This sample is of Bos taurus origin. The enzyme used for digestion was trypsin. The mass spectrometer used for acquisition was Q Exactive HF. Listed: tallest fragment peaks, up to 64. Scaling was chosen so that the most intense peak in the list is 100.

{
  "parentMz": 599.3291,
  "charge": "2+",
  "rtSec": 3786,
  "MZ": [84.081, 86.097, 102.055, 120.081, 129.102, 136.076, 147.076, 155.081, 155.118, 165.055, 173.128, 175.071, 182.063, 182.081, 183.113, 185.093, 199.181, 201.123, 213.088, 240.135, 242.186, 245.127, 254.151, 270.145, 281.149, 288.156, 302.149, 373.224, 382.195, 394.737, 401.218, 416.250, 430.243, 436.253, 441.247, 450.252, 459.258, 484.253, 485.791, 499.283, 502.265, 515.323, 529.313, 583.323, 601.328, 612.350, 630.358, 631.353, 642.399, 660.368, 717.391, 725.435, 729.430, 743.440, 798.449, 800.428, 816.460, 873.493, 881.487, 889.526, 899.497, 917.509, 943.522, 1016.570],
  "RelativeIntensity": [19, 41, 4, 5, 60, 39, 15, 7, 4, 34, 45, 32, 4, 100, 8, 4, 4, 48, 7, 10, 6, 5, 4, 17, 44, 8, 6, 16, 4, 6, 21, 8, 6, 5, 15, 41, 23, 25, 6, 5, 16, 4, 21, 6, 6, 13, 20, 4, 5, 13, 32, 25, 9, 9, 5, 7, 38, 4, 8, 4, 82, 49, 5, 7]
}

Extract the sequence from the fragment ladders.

With m/z 599.3291 and charge 2+, the precursor has a neutral mass of 1196.644 Da.

The y series goes from the C-terminus, and its starting value is water plus a proton (19.018):
y1 182.081: +163.063 = Y
y2 281.149: +99.068 = V
y3 382.195: +101.046 = T
From the final y ion to the full peptide (MH+): 815.46 = an unresolved gap

With a proton (1.007) as the starting point, the b ladder from the N-terminus reads:
b? 175.071: +174.064 = a gap consistent with C(+71.04), or S + S
b? 288.156: +113.085 = L/I
b? 416.250: +128.094 = K
b? 660.368: +244.118 = perhaps F + P, or L/I + M (order unknown)
b? 717.391: +57.023 = G
b? 816.460: +99.069 = V
b? 917.509: +101.049 = T
b? 1016.570: +99.061 = V
Gap between the last b ion and the whole peptide (MH+, less water): 163.07 = Y

From these steps alone: <gap 174.064>LK<gap 244.118>GVTVY. L is written for L/I.

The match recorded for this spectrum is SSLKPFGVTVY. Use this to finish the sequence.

SS accounts for the 174.064 gap (calc. 174.064).
PF accounts for the 244.118 gap (calc. 244.121).
Peptide mass: 1196.644 Da (calculated).

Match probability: 0.99
Fragment annotation: K-17 immonium 84.081, L/I immonium 86.097, F immonium 120.081, Y immonium 136.076, a2 147.076, int(SL-28) 173.128, b2 175.071, y1 182.081, int(SL-18) 183.113, int(SL) 201.123, int(LK) 242.186, int(PF) 245.127, b3-18 270.145, y2 281.149, b3 288.156, int(PFG) 302.149, int(KPF) 373.224, y3 382.195, int(PFGV) 401.218, b4 416.250, int(KPFG) 430.243, b9-18(2+) 450.252, b9(2+) 459.258, int(PFGVT) 502.265, b6 660.368, b7 717.391, b8-18 798.449, b8 816.460, b9-18 899.497, b9 917.509, b10 1016.570